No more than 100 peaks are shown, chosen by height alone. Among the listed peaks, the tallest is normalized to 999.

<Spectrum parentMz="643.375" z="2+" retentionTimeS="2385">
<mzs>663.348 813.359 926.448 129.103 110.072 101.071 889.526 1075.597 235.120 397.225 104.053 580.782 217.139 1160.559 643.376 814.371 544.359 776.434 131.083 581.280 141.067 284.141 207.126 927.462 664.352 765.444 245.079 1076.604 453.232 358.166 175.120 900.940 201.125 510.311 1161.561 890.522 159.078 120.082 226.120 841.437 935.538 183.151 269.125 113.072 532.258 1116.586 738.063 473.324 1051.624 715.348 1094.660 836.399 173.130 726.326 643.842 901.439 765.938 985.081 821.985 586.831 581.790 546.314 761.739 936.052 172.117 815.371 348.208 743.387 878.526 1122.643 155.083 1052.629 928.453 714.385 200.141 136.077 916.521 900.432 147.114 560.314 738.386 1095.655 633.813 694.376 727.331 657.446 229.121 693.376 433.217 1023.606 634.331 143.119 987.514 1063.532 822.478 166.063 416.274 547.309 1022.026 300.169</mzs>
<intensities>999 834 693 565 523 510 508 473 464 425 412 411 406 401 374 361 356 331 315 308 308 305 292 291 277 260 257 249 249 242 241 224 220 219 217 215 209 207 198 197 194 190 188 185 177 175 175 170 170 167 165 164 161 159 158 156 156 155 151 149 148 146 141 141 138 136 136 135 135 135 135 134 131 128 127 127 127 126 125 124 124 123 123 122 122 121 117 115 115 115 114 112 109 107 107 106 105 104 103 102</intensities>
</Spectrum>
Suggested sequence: LPWLIPEVYR - 99%
Modified residues: none
Chemical formula: C64H96N14O14
Protein match: Cell envelope-related function transcriptional attenuator common domain protein (DEACI_2563, A0A8S0W8T5)
Position in protein: 318-327
Fragment assignments: 175.120 y1, 663.348 y5, 776.434 y6, 889.526 y7, 1075.597 y8, 586.831 y9^2, 397.225 b3, 510.311 b4, 183.151 a2, 643.376 prec^2, 136.077 Y immonium, 664.352 y5+i, 890.522 y7+i, 1076.604 y8+i
Likely interfering peptide: GTQAAVLVDRFHIPHISTGDMFR (4+), giving 159.078 b2, 453.232 y3, 726.326 y6, 813.359 y7, 926.448 y8, 1160.559 y10

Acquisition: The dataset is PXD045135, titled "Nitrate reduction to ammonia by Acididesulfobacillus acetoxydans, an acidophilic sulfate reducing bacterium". The sample derives from Acididesulfobacillus acetoxydans. Sample conditions: strain: DSM 29876; material: cells; medium: anoxic basal medium with glycerol and yeast extract; time: mid-exponential phase; treatment: nitrate as electron acceptor (20 mM nitrate). Digested with trypsin. Note that the data were acquired on Orbitrap Exploris 480 with HCD fragmentation.